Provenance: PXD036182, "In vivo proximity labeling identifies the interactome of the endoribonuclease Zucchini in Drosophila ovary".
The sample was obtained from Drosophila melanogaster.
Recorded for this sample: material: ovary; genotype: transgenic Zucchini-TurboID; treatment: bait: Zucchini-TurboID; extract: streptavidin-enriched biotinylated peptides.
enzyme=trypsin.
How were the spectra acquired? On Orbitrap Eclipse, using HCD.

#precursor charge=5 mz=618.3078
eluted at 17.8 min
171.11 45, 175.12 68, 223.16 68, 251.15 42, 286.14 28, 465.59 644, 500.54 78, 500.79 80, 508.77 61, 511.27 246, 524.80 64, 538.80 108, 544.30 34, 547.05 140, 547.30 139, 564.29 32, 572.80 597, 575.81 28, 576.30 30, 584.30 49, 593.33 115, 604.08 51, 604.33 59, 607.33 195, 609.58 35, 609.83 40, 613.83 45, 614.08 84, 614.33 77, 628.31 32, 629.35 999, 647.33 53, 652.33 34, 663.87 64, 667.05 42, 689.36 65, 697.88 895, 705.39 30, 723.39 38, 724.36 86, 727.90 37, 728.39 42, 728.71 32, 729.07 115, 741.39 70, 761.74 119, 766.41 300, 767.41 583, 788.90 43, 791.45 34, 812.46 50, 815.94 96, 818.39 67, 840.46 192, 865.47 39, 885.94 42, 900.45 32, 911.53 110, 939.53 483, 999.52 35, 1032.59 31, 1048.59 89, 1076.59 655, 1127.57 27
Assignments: [(175.12, "y1 +R"), (788.90, "y15²⁺"), (885.94, "y17²⁺ +GH"), (652.33, "y19³⁺ +LA"), (724.36, "y21³⁺ +SE"), (818.39, "b7")]
Best candidate: NNRQAYAVSELAGHQTSAESWGTGRAVAR
Posterior probability: 90%
Modified residues: none
Elemental formula: C129H203N45O44
Precursor mass error: -0.1 ppm
Matched intensity: 4%
Precursor neutral mass: 3086.503 Da
Order not shown by the fragments: N1-A7, S9-E10, L11-A12, G13-H14, Q15-A28
Probably mixed in: GLDADRLVVHHIQVNRAQC(cam)LR (4+), giving b2 171.11, b3 286.14, y4 576.30, b6 628.31, y5 647.33, b7 741.39, b8 840.46, b9 939.53, b10 1076.59